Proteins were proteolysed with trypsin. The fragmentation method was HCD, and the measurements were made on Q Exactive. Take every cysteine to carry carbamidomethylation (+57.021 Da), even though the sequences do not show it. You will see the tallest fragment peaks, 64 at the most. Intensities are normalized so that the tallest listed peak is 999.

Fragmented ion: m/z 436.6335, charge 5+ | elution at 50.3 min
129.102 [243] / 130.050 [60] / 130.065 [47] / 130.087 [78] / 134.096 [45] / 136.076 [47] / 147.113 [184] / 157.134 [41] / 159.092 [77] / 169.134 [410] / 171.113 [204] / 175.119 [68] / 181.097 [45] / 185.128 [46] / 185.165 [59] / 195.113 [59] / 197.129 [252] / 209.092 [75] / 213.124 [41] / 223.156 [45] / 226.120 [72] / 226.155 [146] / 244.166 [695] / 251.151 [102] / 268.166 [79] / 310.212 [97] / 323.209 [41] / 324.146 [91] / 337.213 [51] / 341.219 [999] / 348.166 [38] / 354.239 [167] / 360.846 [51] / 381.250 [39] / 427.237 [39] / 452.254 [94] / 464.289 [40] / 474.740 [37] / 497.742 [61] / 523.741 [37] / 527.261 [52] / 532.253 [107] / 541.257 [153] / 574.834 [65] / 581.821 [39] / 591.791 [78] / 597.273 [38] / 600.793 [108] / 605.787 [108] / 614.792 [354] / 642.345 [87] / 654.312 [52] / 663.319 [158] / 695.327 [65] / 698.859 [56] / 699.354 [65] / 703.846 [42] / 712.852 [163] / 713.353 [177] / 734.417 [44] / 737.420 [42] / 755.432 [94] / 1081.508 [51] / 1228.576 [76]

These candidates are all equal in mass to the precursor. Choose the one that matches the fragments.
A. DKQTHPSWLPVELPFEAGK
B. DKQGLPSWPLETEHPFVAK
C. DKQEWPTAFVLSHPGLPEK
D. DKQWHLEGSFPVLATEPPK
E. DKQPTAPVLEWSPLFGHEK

DKQWHLEGSFPVLATEPPK (D). Matched b and y ions per candidate: 1 for A, 2 for B, 1 for C, 15 for D and 1 for E.

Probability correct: 99%
Interpreted peaks: {"y(3)": 341.219, "y(2)": 244.166, "int. PV-CO": 169.134, "b(10)(2+)": 614.792, "int. PV": 197.129, "y(1)-H2O": 129.102, "y(3)(2+)": 171.113, "y(1)": 147.113, "b(12)(2+) M+1": 713.353, "b(12)(2+)": 712.852, "b(11)(2+)": 663.319, "b(9)(2+)": 541.257, "y(2)-H2O": 226.155, "b(10)-H2O(2+)": 605.787, "b(9)-H2O(2+)": 532.253, "int. HL": 251.151, "int. PVL": 310.212, "y(4)-H2O": 452.254, "y(7)": 755.432, "int. WH": 324.146, "y(6)": 642.345, "y(1)-NH3": 130.087, "immonium W": 159.092, "b(10)": 1228.576, "b(2)-H2O": 226.120, "b(5)": 695.327, "b(8)(2+)": 497.742, "int. PP": 195.113, "b(11)-H2O(2+)": 654.312, "b(9)": 1081.508, "int. LA": 185.128, "int. HL-CO": 223.156, "b(12)-H2O(2+)": 703.846, "y(7)-H2O": 737.420, "y(3)-H2O": 323.209, "int. LA-CO": 157.134, "int. PVLA": 381.250, "b(5)(2+)": 348.166}